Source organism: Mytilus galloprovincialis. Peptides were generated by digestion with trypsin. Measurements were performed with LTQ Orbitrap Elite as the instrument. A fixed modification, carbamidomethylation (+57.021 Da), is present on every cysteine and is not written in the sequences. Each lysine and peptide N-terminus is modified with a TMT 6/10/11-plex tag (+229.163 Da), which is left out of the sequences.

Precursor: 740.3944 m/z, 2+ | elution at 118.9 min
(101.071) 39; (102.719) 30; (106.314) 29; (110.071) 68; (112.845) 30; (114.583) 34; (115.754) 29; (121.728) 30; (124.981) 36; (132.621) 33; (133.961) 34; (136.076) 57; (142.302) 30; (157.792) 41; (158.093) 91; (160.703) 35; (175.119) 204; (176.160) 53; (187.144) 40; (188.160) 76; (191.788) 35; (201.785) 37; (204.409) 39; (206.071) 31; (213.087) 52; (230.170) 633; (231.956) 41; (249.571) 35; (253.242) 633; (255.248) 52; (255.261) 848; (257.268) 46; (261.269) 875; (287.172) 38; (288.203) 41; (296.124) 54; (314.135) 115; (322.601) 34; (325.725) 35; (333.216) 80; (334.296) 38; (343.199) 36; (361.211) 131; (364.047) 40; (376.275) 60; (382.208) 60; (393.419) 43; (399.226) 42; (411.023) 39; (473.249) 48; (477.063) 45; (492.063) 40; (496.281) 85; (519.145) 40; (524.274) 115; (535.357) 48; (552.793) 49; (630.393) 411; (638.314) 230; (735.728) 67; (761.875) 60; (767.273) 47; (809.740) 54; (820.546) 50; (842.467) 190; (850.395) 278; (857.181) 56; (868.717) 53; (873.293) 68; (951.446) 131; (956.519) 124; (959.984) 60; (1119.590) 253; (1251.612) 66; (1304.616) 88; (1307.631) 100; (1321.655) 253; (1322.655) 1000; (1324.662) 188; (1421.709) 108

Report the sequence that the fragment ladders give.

For precursor m/z 740.3944 and charge 2+: neutral mass 1478.774 Da.

y-ion series, C-terminus onward, starting at 19.018 (water plus a proton):
y1 175.119: +156.101 = R
y2 288.203: +113.084 = L/I
y 630.393: +342.190 = possibly R + W (order not shown)
y 842.467: +212.074 = possibly D + P (order not shown)
y 956.519: +114.052 = N
y 1119.590: +163.071 = Y
MH+ exceeds the last y ion by 360.19, corresponding to M with the terminal +229.16

In the b series, reading runs from the N-terminus and begins at a proton (1.007):
b1 361.211: +360.204 = M with the terminal +229.16
b2 524.274: +163.063 = Y
b3 638.314: +114.040 = N
b5 850.395: +212.081 = possibly D + P (order not shown)
b6 951.446: +101.051 = T

Across the two ladders, b 951.446 to the complement of y 288.203: 241.14 = possibly L/I + Q (order not shown)

Sequence with mass gaps: MYN(212.081 Da)T(241.14 Da)LR. Any L could be I.

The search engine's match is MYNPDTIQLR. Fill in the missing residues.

Gap 212.081 -> PD (212.080)
Gap 241.14 -> IQ (241.143)
The whole peptide comes to 1478.775 Da, against 1478.774 measured.

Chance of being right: 0.99
Explained peaks: {"Imm-Q": 101.071, "Imm-Y": 136.076, "y1-NH3+": 158.093, "y1+": 175.119, "tag ion": 230.170, "y2+": 288.203, "internal PDT-H2O": 296.124, "internal PDT": 314.135, "a1+": 333.216, "internal TIQ": 343.199, "b1+": 361.211, "a2+": 496.281, "b2+": 524.274, "y5+": 630.393, "b3+": 638.314, "y7+": 842.467, "b5+": 850.395, "b6+": 951.446, "y8+": 956.519, "y9+": 1119.590}